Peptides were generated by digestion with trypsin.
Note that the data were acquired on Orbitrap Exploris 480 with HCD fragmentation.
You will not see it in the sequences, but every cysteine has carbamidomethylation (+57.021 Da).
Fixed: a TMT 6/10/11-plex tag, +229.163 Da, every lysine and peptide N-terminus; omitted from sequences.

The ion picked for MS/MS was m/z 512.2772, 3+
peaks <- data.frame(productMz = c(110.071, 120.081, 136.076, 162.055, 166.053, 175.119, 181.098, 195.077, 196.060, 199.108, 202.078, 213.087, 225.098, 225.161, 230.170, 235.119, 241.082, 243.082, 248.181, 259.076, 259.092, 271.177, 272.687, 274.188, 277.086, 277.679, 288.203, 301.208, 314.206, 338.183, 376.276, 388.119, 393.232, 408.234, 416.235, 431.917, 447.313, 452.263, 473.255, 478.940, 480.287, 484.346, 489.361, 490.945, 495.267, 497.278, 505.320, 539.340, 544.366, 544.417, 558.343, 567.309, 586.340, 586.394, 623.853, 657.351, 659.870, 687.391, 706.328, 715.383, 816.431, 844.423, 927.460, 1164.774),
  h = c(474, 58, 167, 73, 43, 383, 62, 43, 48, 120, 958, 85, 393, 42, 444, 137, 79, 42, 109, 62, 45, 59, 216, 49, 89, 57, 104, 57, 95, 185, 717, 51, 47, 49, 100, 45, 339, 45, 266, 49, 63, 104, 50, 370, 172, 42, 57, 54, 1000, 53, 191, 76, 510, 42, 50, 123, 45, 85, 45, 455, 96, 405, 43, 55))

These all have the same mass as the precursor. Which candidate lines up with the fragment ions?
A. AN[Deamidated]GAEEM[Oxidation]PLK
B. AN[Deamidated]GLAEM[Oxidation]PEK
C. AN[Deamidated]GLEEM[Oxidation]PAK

Option C, AN[Deamidated]GLEEM[Oxidation]PAK.

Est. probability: 0.99
Fragment matches: [(230.17, "cleaved tag"), (272.69, "y3^2+"), (301.21, "b1"), (376.28, "y1"), (416.24, "b2"), (447.31, "y2"), (473.26, "b3"), (490.95, "parent-CH4SO^3+"), (544.37, "y3"), (558.34, "a4"), (586.34, "b4"), (687.39, "a5"), (715.38, "b5"), (816.43, "a6"), (844.42, "b6"), (927.46, "b7-CH4SO")]